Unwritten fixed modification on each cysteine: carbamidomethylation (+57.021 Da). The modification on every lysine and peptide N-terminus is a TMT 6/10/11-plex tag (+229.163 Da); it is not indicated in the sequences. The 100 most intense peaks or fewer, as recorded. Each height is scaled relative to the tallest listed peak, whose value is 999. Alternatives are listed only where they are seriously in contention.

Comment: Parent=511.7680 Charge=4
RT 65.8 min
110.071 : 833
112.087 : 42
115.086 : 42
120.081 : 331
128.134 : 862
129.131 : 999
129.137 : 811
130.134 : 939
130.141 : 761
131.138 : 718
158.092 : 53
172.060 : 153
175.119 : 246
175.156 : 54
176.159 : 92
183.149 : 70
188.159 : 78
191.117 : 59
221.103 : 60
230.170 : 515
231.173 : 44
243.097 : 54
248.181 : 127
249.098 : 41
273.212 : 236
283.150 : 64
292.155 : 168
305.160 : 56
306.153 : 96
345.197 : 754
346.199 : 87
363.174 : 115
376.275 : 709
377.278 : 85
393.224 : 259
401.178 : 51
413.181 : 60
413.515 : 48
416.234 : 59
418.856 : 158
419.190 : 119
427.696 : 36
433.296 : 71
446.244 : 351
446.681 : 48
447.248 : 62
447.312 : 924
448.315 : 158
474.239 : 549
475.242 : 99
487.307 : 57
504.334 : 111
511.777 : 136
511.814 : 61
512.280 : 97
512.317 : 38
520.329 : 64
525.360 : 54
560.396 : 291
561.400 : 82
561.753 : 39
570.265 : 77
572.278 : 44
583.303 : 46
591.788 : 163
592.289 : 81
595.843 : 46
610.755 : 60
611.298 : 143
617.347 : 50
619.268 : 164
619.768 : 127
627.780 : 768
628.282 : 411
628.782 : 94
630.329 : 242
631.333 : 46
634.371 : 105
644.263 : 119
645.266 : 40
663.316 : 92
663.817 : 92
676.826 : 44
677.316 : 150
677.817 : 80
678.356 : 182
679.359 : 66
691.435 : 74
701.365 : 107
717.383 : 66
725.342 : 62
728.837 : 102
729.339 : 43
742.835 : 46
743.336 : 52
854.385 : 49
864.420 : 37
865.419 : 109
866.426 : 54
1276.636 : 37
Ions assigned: 110.071 (imm H), 112.087 (imm R-NH3), 128.134 (tag reporter), 129.131 (tag reporter), 129.137 (tag reporter), 130.134 (tag reporter), 130.141 (tag reporter), 131.138 (tag reporter), 230.170 (tag ion), 231.173 (tag ion isotope), 306.153 (b3(2+)), 345.197 (b1), 346.199 (b1 isotope), 363.174 (b4(2+)), 376.275 (y1), 377.278 (y1 isotope), 401.178 (internal-ERD), 418.856 (b8(3+)), 419.190 (b8(3+) isotope), 427.696 (b5(2+)), 446.244 (a2), 447.248 (a2 isotope), 447.312 (y2), 448.315 (y2 isotope), 474.239 (b2), 475.242 (b2 isotope), 560.396 (y3), 561.400 (y3 isotope), 561.753 (b7-NH3(2+)), 570.265 (b7(2+)), 583.303 (a3), 595.843 (y8(2+)), 611.298 (b3), 619.268 (b8-NH3(2+)), 619.768 (b8-NH3(2+) isotope), 627.780 (b8(2+)), 628.282 (b8(2+) isotope), 628.782 (b8(2+) 2nd isotope), 677.316 (b9(2+)), 677.817 (b9(2+) isotope), 691.435 (y4), 717.383 (y10(2+)), 725.342 (b4), 742.835 (b10(2+)), 743.336 (b10(2+) isotope), 854.385 (b5)
Candidate: DEHNEERDVMLAK
Assignment confidence: high
Modified residues: only the fixed ones
Theoretical neutral mass: 2043.0461 Da
Precursor mass error: -1.6 ppm
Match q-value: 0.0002
Protein: DNA replication licensing factor MCM5 (MCM5, P33992)
Stretches of unproven order: E6-R7

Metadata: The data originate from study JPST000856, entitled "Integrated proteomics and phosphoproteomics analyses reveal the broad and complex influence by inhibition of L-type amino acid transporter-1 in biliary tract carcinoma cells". Species of origin: Homo sapiens. Sample conditions: strain: KKU-213; material: biliary tract cancer cells; extract: whole proteome. For digestion, trypsin was used. The experiment used Q Exactive as its mass spectrometer.